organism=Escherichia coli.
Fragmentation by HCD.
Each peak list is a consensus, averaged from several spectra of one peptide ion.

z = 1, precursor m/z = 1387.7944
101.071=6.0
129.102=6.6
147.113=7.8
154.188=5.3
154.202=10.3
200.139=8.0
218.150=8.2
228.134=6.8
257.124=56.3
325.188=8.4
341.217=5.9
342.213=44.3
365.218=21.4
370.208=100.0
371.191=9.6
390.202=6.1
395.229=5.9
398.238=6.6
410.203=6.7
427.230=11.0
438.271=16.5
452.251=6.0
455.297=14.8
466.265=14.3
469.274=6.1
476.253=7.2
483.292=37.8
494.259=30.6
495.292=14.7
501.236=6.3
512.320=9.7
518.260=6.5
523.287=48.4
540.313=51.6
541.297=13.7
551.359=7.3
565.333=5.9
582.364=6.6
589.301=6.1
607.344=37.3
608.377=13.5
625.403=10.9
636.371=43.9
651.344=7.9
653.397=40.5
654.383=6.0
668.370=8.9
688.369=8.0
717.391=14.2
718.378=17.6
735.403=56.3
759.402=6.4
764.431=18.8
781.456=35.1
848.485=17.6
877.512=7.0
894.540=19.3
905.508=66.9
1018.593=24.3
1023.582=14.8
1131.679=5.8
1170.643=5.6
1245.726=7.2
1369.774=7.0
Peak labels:
147.113  y1
218.150  y2
365.218  y3
494.259  y4
607.344  y5
735.403  y6
848.485  y7
905.508  y8
1018.593  y9
1131.679  y10
1245.726  y11
257.124  b3
370.208  b4
483.292  b5
540.313  b6
653.397  b7
781.456  b8
894.540  b9
1023.582  b10
1170.643  b11
129.102  y1-H2O
200.139  y2-H2O
476.253  y4-H2O
717.391  y6-H2O
718.378  y6-NH3
523.287  b6-NH3
636.371  b7-NH3
764.431  b8-NH3
877.512  b9-NH3
342.213  a4
455.297  a5
512.320  a6
625.403  a7
1369.774  precursor-H2O
228.134  internal NI
341.217  internal NII
371.191  internal QIE
390.202  internal IEF
398.238  internal NIIG
518.260  internal QIEF
101.071  imm(Q)
Putative peptide: AANIIGIQIEFAK - 0.99
Elemental formula: C64H106N16O18; Monoisotopic mass: 1386.7871 Da; Share of listed intensity explained: 82%; Backbone bonds with an ion: 11 of 12; Protein match: Large ribosomal subunit protein uL15 (rplO, P02413); Position in protein: 97-109; Order not fixed by the main ion series: none